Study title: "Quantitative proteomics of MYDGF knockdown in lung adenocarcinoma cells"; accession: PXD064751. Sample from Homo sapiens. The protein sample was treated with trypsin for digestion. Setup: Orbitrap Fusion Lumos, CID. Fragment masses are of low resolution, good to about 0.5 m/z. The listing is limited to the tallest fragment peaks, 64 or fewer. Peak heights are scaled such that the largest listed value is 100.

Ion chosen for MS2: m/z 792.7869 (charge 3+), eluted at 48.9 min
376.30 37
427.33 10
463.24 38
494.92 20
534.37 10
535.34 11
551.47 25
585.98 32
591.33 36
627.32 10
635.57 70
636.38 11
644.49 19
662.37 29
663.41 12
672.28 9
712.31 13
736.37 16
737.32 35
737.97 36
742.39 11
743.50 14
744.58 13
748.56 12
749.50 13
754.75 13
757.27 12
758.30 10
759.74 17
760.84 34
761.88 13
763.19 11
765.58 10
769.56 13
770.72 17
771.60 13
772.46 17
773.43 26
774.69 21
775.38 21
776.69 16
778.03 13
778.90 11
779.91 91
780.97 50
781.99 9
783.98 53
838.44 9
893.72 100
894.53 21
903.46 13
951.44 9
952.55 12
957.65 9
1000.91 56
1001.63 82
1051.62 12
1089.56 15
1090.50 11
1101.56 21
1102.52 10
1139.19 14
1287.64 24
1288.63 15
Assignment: [+229.1629]-M[+15.9949]ELQQLISVWIQAQSK[+229.1629], very strong, 99%
Molecular formula: C101[13C]8H180N24[15N]2O30S
Theoretical neutral mass: 2375.3288 Da
Precursor error: +4.2 ppm
Intensity explained: 41%
Cleavages seen: 7 of 15
Protein: Alpha-catulin (CTNNAL1, Q9UBT7)
Residues: 355-370
Protein's organism: Homo sapiens
Stretches of unproven order: M1-I7, S8-V9, I11-Q12
Peak labels:
m/z 376.30: y1
m/z 463.24: y2
m/z 585.98: b8-18^2+ or y8-18^2+
m/z 591.33: y3
m/z 635.57: b9-18^2+
m/z 644.49: b9^2+
m/z 662.37: y4
m/z 663.41: y4 isotope
m/z 737.32: b10^2+
m/z 773.43: y5-17
m/z 893.72: b13^2+
m/z 903.46: y6
m/z 957.65: b14^2+
m/z 1000.91: b15^2+ or y15^2+
m/z 1089.56: y7
m/z 1090.50: y7 isotope
m/z 1101.56: b7
m/z 1102.52: b7 isotope
m/z 1287.64: b9
m/z 1288.63: b9 isotope